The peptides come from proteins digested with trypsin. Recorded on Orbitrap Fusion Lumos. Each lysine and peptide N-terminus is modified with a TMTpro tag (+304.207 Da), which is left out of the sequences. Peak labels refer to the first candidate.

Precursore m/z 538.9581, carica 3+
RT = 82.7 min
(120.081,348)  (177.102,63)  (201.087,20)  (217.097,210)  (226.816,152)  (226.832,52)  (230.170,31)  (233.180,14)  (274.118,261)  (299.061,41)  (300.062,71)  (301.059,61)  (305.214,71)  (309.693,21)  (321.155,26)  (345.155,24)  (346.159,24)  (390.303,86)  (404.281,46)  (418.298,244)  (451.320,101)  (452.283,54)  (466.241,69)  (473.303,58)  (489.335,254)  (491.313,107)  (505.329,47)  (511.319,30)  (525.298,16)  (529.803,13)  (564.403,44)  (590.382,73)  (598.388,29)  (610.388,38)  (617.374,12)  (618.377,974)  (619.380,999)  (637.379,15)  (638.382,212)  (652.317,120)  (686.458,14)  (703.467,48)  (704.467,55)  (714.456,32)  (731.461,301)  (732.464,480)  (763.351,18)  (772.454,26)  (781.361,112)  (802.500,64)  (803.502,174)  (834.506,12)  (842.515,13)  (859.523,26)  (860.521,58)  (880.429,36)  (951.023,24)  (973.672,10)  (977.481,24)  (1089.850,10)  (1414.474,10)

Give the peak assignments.
mz,ion
120.08,imm(F)
305.21,intact tag
321.16,y2-NH3
404.28,b1
466.24,y4
473.30,b2-H2O
491.31,b2
610.39,a3
638.38,b3
652.32,y5
763.35,y6-H2O
781.36,y6
834.51,b5
880.43,y7
977.48,y8

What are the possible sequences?
- VSFPVEWGAYR [99%]

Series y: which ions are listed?
y4, y5, y6, y7 and y8.

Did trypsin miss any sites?
None were missed.

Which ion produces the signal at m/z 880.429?
m/z 880.429 corresponds to y7, i.e. the last 7 residues (VEWGAYR), charge 1+.